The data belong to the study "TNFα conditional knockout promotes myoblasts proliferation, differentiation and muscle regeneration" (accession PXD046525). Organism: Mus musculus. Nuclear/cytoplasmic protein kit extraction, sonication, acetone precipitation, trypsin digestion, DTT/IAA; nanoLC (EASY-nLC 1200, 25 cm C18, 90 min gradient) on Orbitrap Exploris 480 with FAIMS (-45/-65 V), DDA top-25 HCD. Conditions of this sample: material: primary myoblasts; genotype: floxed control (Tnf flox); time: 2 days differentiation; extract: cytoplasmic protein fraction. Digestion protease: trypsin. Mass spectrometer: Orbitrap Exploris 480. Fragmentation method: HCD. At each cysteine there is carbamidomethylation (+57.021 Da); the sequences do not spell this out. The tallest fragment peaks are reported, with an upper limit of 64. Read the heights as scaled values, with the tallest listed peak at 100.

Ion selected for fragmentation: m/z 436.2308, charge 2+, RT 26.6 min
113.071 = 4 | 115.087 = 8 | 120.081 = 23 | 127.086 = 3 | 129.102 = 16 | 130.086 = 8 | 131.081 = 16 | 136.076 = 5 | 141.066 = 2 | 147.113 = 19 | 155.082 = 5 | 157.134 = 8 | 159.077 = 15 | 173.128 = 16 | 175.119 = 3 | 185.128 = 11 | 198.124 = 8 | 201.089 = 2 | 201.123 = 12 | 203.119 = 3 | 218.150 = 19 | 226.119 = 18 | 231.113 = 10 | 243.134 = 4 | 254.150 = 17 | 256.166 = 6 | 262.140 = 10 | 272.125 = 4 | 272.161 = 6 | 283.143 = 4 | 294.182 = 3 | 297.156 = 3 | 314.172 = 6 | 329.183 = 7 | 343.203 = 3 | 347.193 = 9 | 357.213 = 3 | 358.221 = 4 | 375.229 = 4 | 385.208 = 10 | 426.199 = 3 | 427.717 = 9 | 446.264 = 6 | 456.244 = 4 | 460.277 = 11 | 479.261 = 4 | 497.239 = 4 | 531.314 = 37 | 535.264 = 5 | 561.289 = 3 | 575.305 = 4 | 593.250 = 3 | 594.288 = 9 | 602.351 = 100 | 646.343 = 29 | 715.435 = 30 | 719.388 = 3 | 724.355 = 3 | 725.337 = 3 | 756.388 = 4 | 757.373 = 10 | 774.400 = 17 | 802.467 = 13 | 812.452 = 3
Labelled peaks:
ion	m/z
y1	147.113
y2	262.140
y4	446.264
y5	575.305
y6	646.343
y7	774.400
b2	226.119
b3	297.156
b4	426.199
b5	497.239
y1-H2O	129.102
y1-NH3	130.086
y3-H2O	357.213
y7-H2O	756.388
y7-NH3	757.373
a2	198.124
prec-NH3(2+)	427.717
internal-AEA	272.125
internal-EAL	314.172
internal-AEAL	385.208
Sequence: PQAEALDK (high)
Precursor error: +2.7 ppm; Bond coverage: 7 of 7; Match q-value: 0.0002; Source protein: GTP:AMP phosphotransferase AK3, mitochondrial (Ak3, Q9WTP7); Precursor neutral mass: 870.447 Da; Specificity: one end was not made by the enzyme